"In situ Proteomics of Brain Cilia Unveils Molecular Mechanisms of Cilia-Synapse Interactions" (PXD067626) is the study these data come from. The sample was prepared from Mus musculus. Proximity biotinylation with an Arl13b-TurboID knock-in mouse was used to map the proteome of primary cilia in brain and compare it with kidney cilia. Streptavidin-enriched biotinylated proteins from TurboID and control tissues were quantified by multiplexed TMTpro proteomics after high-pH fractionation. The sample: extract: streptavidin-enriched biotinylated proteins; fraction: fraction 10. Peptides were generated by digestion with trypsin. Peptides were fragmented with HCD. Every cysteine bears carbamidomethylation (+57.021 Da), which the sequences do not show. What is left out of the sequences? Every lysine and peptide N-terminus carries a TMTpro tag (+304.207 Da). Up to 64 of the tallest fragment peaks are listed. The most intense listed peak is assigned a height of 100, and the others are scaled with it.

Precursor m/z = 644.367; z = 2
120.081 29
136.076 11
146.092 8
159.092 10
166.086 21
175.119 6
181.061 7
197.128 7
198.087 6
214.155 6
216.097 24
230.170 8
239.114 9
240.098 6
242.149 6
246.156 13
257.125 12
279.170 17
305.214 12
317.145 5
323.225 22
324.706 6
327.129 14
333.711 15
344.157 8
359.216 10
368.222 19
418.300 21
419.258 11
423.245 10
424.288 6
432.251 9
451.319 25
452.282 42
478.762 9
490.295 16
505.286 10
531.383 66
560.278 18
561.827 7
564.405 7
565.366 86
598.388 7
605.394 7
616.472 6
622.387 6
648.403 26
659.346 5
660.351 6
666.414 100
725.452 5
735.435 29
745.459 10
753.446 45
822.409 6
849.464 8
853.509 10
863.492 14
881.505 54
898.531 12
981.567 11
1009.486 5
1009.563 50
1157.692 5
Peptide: FLTSQQLF - confident
Mods: only the fixed ones
Molecular formula: C55[13C]7H95N11[15N]2O16
Theoretical neutral mass: 1286.7195 Da
Bonds covered: 7 of 7
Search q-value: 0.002
Protein: Brefeldin A-inhibited guanine nucleotide-exchange protein 1 (Arfgef1, G3X9K3)
Residues: 1670-1677
Neutral mass: 1286.719 Da
Matched peaks: y1 (166.086) | y2 (279.170) | b1 (452.282) | b2 (565.366) | b3 (666.414) | b4 (753.446) | b5 (881.505) | b6 (1009.563) | b3-H2O (648.403) | b4-H2O (735.435) | b5-H2O (863.492) | a1 (424.288) | a4 (725.452) | a5 (853.509) | a6 (981.567) | internal SQ-H2O (198.087) | internal QL-CO (214.155) | internal SQ (216.097) | internal QL (242.149) | internal QQ (257.125) | internal TSQ (317.145) | internal SQQ (344.157) | immonium F (120.081) | whole tag (305.214)